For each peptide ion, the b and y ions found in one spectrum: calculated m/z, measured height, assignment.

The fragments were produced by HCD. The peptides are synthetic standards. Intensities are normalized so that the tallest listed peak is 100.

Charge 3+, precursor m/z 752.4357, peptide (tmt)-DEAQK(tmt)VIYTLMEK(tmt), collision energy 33
345.197	57	b1
376.276	76	y1
474.240	23	b2
505.318	29	y2
515.800	76	b5²⁺
545.277	13	b3
565.335	100	b6²⁺
621.877	90	b7²⁺
636.359	39	y3
673.335	14	b4
703.408	53	b8²⁺
749.443	30	y4
753.932	60	b9²⁺
810.474	17	b10²⁺
850.491	37	y5
875.994	9	b11²⁺
891.534	10	y11²⁺
940.516	13	b12²⁺
1013.554	46	y6
1030.593	9	b5
1126.638	19	y7
1129.662	7	b6
1225.706	9	y8

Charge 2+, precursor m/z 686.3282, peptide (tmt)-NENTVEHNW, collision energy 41
205.097	4	y1
319.140	5	y2
344.213	14	b1
456.199	5	y3
473.256	23	b2
527.262	6	b7²⁺
587.299	44	b3
688.346	100	b4
787.415	55	b5
916.457	75	b6

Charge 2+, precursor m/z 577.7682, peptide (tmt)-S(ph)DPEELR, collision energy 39
175.119	34	y1
288.203	56	y2
322.174	1	y5²⁺
397.169	7	b1
417.246	13	y3
512.195	27	b2
546.288	1	y4
609.248	1	b3
643.341	100	y5
738.291	5	b4
758.368	2	y6
867.333	6	b5

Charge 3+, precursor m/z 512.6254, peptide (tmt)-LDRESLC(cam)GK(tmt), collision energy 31
297.168	29	y3²⁺
307.695	21	b3²⁺
343.254	13	b1
353.710	5	y4²⁺
372.216	15	b4²⁺
376.276	24	y1
415.732	14	b5²⁺
433.297	74	y2
458.281	45	b2
472.274	9	b6²⁺
539.797	57	y7²⁺
552.289	12	b7²⁺
580.800	4	b8²⁺
593.328	100	y3
597.311	12	y8²⁺
706.412	17	y4
793.444	15	y5
922.487	13	y6
943.541	2	b6
1103.572	2	b7

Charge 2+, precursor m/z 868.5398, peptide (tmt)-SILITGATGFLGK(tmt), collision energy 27
317.202	17	b1
376.276	14	y1
430.286	47	b2
433.297	41	y2
543.370	67	b3
546.381	19	y3
656.454	99	b4
693.450	10	y4
750.471	35	y5
757.502	54	b5
814.524	17	b6
851.519	39	y6
885.561	35	b7
922.556	21	y7
979.577	60	y8
986.608	28	b8
1043.630	9	b9
1080.625	100	y9
1190.698	16	b10
1193.709	43	y10
1303.782	19	b11
1306.793	31	y11
1360.804	7	b12
1419.877	10	y12

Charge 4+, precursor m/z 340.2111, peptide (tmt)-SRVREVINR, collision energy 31
175.119	75	y1
201.627	3	y3²⁺
237.155	21	b2²⁺
243.496	14	b4³⁺
286.510	40	b5³⁺
286.690	4	b3²⁺
289.162	100	y2
317.202	3	b1
319.533	15	b6³⁺
357.228	8	b7³⁺
364.740	7	b4²⁺
393.733	7	y6²⁺
395.242	21	b8³⁺
402.246	77	y3
429.261	10	b5²⁺
443.267	22	y7²⁺
478.796	11	b6²⁺
501.314	32	y4
535.338	7	b7²⁺
630.357	16	y5

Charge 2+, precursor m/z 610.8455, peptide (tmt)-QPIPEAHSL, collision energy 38
110.071	100	imm(H)
132.102	2	y1
219.134	4	y2
356.193	15	y3
358.229	58	b1
427.230	4	y4
455.282	10	b2
501.782	9	b7²⁺
545.298	9	b8²⁺
568.366	64	b3
653.325	9	y6
794.461	35	b5
863.462	2	y8
865.498	46	b6

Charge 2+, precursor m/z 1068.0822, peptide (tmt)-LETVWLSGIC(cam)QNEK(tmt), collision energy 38
343.254	39	b1
376.276	97	y1
472.297	62	b2
505.318	21	y2
573.345	100	b3
619.361	23	y3
672.413	99	b4
747.420	18	y4
858.492	74	b5
907.451	33	y5
971.576	24	b6
1058.608	13	b7
1077.556	22	y7
1115.630	14	b8
1164.588	45	y8
1277.672	24	y9

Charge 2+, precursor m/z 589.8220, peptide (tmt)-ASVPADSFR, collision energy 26
175.119	20	y1
301.207	14	b1
322.187	2	y2
388.239	8	b2
409.219	100	y3
487.308	35	b3
655.398	6	b5
692.336	20	y6
770.425	87	b6
791.405	4	y7
857.457	12	b7
878.437	15	y8
1004.525	12	b8

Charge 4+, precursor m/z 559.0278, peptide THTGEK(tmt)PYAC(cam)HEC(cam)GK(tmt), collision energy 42
239.114	100	b2
297.168	2	y3²⁺
340.162	6	b3
376.276	13	y1
430.218	19	y5²⁺
433.297	49	y2
442.245	4	b6²⁺
510.234	8	y6²⁺
545.752	6	y7²⁺
569.962	5	y10³⁺
572.303	3	b8²⁺
593.328	77	y3
607.822	3	b9²⁺
631.983	8	y12³⁺
665.666	13	y13³⁺
675.810	12	y9²⁺
687.837	6	b10²⁺
722.370	49	y4
859.429	11	y5
1019.460	5	y6
1090.497	2	y7
1350.613	3	y9

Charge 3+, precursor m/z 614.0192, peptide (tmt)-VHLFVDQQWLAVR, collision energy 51
175.119	23	y1
233.652	14	b2²⁺
274.187	3	y2
290.194	4	b3²⁺
329.239	68	b1
345.224	8	y3
363.729	1	b4²⁺
458.309	9	y4
466.298	100	b2
579.382	17	b3
644.388	5	y5
726.450	3	b4
772.446	2	y6
900.505	2	y7